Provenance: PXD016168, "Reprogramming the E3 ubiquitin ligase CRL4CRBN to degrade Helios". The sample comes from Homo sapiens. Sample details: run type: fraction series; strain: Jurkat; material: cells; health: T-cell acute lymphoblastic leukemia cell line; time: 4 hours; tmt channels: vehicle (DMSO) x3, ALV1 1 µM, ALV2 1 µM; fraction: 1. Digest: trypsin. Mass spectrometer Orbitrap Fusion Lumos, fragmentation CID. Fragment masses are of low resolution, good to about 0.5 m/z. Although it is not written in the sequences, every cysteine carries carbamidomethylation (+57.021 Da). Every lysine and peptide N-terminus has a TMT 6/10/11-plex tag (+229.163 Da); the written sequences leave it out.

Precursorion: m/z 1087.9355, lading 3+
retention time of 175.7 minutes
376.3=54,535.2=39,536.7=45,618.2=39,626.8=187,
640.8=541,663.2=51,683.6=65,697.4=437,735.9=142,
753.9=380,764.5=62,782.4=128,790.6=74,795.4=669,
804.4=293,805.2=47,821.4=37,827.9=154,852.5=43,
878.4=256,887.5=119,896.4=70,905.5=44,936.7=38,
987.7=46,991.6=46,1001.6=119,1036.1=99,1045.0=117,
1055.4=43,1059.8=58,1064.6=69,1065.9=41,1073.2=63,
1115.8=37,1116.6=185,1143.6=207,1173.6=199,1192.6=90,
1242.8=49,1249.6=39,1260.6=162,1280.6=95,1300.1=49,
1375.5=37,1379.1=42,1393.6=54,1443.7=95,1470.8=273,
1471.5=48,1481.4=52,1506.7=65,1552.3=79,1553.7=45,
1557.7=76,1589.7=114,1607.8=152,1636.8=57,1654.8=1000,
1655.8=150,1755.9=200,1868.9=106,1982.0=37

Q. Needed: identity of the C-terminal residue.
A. Lysine (K)

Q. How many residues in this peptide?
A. Number of residues: 30.

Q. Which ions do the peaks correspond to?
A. y1+ = 376.3, y6+ = 905.5, y9+ = 1116.6, y10+ = 1173.6, y11+ = 1260.6, y13+ = 1470.8, y13++ = 735.9, y14+ = 1557.7, y15+ = 1654.8, y15++ = 827.9, y16+ = 1755.9, y17+ = 1868.9, y18+ = 1982.0, y18++ = 991.6, y22++ = 1192.6, y24++ = 1249.6, y25++ = 1300.1, y29++ = 1481.4, b3+ = 535.2, b5+ = 663.2, b6+ = 764.5, b7+ = 821.4, b10++ = 536.7, b11+ = 1143.6, b12+ = 1280.6, b12++ = 640.8, b13+ = 1393.6, b13++ = 697.4, b14+ = 1506.7, b14++ = 753.9, b15+ = 1607.8, b15++ = 804.4, b17++ = 896.4, b20++ = 1045.0, b28++ = 1379.1, b29++ = 1443.7, y11-H2O+ = 1242.8, y15-H2O+ = 1636.8, b15-H2O+ = 1589.7, b20-H2O++ = 1036.1, b21-H2O++ = 1064.6, y22+++ or b15-H2O++ = 795.4, b8+ or y16++ = 878.4, y6-H2O+ or b17-H2O++ = 887.5, b19++ or y8-H2O+ = 1001.6, y15+ M+1 = 1655.8

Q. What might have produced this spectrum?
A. ASFGATGGPPAHLLTPSPLSGPGGSSLLEK (almost certain, 99%)

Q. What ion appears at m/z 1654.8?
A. The signal at m/z 1654.8 is annotated y15+: the last 15 residues (PSPLSGPGGSSLLEK), charge 1+.

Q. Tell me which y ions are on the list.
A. y1, y6, y9, y10, y11, y13, y14, y15, y16, y17, y18, y22, y24, y25 and y29.

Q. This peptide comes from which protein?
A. Histone-lysine N-methyltransferase 2D (KMT2D, O14686), residues 3183 to 3212.

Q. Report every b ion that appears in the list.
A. b3, b5, b6, b7, b10, b11, b12, b13, b14, b15, b17, b20, b28 and b29.